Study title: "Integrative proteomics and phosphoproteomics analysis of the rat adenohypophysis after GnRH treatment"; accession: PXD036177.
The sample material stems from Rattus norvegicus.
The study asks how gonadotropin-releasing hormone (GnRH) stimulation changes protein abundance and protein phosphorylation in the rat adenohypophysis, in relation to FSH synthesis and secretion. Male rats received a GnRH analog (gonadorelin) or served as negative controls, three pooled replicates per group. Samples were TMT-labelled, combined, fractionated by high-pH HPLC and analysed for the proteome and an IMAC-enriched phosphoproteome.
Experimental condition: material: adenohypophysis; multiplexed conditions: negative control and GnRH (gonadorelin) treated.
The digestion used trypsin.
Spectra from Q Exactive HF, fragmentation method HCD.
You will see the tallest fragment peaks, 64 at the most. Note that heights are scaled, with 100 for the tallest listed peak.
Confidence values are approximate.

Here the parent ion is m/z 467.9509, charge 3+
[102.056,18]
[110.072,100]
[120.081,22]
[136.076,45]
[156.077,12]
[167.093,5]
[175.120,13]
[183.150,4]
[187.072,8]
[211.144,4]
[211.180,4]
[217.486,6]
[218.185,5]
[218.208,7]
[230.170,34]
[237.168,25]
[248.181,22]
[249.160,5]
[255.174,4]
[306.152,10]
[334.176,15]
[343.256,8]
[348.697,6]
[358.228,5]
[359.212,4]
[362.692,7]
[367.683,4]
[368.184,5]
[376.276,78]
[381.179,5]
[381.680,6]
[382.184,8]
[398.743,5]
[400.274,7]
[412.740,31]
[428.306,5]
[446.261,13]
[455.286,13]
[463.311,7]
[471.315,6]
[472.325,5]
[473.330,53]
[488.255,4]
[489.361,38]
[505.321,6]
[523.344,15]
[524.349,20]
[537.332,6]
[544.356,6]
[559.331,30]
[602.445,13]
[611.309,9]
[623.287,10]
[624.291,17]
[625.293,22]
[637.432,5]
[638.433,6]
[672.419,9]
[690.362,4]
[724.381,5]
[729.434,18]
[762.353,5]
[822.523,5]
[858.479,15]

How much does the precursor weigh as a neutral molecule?
The neutral mass is 1400.831 Da, from (m/z − 1.00728) × 3.

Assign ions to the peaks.
376.276 = y1; 473.330 = y2; 237.168 = y2++; 559.331 = b3; 672.419 = b4; 729.434 = b5; 858.479 = b6; 102.056 = imm(E); 230.170 = whole tag

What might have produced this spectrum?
{"[TMT6plex]-TIDIGEAPK[TMT6plex]": 0.99}

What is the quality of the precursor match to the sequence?
The mass error is +2.0 ppm, as the calculated m/z is 467.9500.